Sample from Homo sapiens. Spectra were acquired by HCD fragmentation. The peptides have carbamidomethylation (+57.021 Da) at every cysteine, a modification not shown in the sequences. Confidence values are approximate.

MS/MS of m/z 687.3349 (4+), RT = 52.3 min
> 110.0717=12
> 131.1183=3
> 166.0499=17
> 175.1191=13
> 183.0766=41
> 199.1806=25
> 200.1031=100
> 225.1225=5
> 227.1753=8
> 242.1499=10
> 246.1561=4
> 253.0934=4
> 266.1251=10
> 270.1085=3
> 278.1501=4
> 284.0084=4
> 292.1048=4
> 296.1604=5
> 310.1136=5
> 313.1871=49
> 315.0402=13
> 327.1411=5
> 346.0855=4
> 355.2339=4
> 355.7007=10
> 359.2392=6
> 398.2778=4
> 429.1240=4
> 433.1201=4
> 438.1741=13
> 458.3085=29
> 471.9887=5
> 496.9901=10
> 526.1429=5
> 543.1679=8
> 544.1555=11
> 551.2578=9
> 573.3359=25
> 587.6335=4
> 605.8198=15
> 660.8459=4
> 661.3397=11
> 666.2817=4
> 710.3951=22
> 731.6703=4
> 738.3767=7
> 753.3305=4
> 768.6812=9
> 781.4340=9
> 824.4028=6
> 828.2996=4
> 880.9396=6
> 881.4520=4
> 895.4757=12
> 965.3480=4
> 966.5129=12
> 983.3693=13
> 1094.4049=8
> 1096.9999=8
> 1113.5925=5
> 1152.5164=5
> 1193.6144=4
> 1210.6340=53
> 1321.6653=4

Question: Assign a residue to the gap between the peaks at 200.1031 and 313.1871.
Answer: They sit 113.0840 apart, and that matches leucine or isoleucine (L/I) (residue mass 113.0841).

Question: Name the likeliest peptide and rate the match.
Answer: AQLIQSDDDIGDHQPFANAHDVLAR
ID confidence: almost certain, 99%

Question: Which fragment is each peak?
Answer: 110.0717 imm(H), 175.1191 y1, 183.0766 b2-NH3, 199.1806 int. LI-CO, 200.1031 b2, 227.1753 int. LI, 242.1499 int. QL, 246.1561 y2, 253.0934 int. DH, 266.1251 int. HQ, 296.1604 b3-NH3, 310.1136 int. GDH, 313.1871 b3, 346.0855 int. DDD, 355.2339 int. QLI, 355.7007 y6^2, 359.2392 y3, 433.1201 int. SDDD, 438.1741 int. GDHQ, 458.3085 y4, 573.3359 y5, 587.6335 y16^3, 605.8198 y11^2, 660.8459 y12-H2O^2, 661.3397 y12-NH3^2, 710.3951 y6, 731.6703 y20^3, 738.3767 y13^2, 781.4340 y7, 824.4028 y15^2, 880.9396 y16^2, 895.4757 y8, 966.5129 y9, 1096.9999 y20^2, 1152.5164 y21-NH3^2, 1193.6144 y11-NH3, 1210.6340 y11, 1321.6653 y12-NH3